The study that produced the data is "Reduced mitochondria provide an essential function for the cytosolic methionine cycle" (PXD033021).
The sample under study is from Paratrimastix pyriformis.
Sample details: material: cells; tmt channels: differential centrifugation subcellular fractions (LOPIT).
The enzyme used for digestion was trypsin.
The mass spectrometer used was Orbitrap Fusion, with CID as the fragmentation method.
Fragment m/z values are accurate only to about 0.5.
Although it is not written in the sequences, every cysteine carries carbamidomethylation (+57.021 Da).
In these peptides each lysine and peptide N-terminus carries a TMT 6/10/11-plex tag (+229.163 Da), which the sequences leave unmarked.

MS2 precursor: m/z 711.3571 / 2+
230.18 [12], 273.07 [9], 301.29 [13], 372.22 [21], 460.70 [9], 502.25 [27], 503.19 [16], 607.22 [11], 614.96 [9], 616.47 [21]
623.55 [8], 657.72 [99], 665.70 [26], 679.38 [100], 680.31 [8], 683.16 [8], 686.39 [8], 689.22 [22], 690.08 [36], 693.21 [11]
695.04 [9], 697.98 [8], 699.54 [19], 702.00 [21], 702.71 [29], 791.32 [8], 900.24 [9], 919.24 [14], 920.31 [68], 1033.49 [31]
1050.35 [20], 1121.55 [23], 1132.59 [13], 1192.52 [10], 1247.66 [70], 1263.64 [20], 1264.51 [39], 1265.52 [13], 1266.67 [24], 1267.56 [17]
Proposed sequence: AAMCQEIVDR [confident, 99%]
Modified residues: only the fixed ones; Elemental formula: C55[13C]4H101N16[15N]O19S2; Calculated monoisotopic mass: 1420.7006 Da; Precursor mass error: -0.6 ppm; Explained intensity: 34%; Backbone bonds with an ion: 8 of 9; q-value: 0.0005; Observed mass: 1420.700 Da
Fragment ions:
a(1) or y(2)-NH3	273.07
b(1)	301.29
b(2)	372.22
y(4)	502.25
b(5)	791.32
y(7)	919.24
b(6)	920.31
b(7)	1033.49
y(8)	1050.35
y(9)	1121.55
b(8)	1132.59
b(9)	1247.66